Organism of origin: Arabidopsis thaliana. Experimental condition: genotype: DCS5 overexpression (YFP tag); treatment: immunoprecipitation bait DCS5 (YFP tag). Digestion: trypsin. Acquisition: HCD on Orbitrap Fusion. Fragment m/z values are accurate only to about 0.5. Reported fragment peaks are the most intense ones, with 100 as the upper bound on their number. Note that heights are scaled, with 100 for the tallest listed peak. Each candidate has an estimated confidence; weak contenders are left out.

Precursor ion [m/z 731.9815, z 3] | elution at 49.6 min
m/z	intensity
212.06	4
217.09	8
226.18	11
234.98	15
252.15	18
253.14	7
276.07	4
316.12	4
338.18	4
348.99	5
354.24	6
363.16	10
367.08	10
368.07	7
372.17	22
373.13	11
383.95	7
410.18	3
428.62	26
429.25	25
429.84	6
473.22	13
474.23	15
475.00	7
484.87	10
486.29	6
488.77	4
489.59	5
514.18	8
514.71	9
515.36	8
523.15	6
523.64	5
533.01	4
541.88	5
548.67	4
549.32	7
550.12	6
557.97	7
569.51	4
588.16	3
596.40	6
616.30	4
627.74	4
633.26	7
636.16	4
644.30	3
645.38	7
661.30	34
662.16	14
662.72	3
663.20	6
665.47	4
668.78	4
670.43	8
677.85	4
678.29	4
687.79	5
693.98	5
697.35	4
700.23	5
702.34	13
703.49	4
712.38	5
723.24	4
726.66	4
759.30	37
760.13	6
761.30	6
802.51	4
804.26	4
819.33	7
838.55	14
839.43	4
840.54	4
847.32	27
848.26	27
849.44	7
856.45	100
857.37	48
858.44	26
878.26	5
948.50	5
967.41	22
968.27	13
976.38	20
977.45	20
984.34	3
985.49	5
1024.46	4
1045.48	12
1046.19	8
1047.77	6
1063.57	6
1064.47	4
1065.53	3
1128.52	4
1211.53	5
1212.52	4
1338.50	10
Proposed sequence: NHDFFWESM[+15.9949]QPGGGDTPQK (confidence 0.99)
Modifications: oxidation on M9; Chemical formula: C96H132N26O32S; Intensity explained: 49%; Backbone bonds with an ion: 13 of 18; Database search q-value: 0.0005; Neutral mass: 2192.923 Da; Peptide ends: one end was not made by the enzyme; Residues the ladder does not order: N1-H2, S8-Q10, G14-D15, P17-Q18
Annotated peaks:
m/z 372.17: y3+
m/z 473.22: y4+
m/z 645.38: y6+
m/z 702.34: y7+
m/z 759.30: y8+
m/z 856.45: y9+
m/z 428.62: y9++
m/z 252.15: b2+
m/z 367.08: b3+
m/z 514.18: b4+
m/z 661.30: b5+
m/z 847.32: b6+
m/z 976.38: b7+
m/z 1338.50: b10+
m/z 1024.46: b18++
m/z 354.24: y3-H2O+
m/z 967.41: y10-NH3+
m/z 234.98: b2-NH3+
m/z 1045.48: b8-H2O+
m/z 662.16: b5+ 13C
m/z 703.49: y7+ 13C
m/z 760.13: y8+ 13C
m/z 857.37: y9+ 13C
m/z 968.27: y10-NH3+ 13C